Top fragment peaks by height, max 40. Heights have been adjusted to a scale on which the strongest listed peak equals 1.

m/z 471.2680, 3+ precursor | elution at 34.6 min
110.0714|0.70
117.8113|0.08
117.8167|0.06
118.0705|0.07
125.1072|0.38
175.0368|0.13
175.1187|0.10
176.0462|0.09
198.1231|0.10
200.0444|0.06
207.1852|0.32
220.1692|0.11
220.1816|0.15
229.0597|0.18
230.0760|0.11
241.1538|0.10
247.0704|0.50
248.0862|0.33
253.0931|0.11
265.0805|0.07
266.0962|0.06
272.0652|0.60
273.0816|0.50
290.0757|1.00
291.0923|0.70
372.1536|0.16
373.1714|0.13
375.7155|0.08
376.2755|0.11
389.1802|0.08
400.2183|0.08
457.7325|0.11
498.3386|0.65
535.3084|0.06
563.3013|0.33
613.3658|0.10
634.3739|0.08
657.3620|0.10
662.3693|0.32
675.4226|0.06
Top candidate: [TMT6plex]-FGEVHDPLLR (very strong, 99%)
Formula: C62[13C]4H103N16[15N]O17; Error: -0.0 ppm; Explained intensity: 29%; Backbone bonds with an ion: 5 of 9; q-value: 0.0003; Protein: MBL fold metallo-hydrolase (E8L03_03655, A0ABX6NCK7); Protein positions: 403-412; Organism: Oceanidesulfovibrio marinus
Fragment assignments: 110.07 (imm. H), 175.12 (y1), 375.72 (y6(2+)), 400.22 (b5(2+)), 457.73 (b6(2+)), 498.34 (y4), 535.31 (a3), 563.30 (b3), 613.37 (y5), 634.37 (a4), 662.37 (b4)

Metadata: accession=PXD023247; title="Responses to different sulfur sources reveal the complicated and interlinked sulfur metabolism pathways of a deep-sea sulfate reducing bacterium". Organism(s): Oceanidesulfovibrio marinus. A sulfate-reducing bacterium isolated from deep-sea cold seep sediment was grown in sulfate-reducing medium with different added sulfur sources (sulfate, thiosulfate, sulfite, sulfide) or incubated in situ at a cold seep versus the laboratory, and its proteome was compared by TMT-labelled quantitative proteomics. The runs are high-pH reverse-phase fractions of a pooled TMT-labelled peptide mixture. Digestion enzyme: trypsin. MS2 spectra: HCD, acquired on Q Exactive Plus.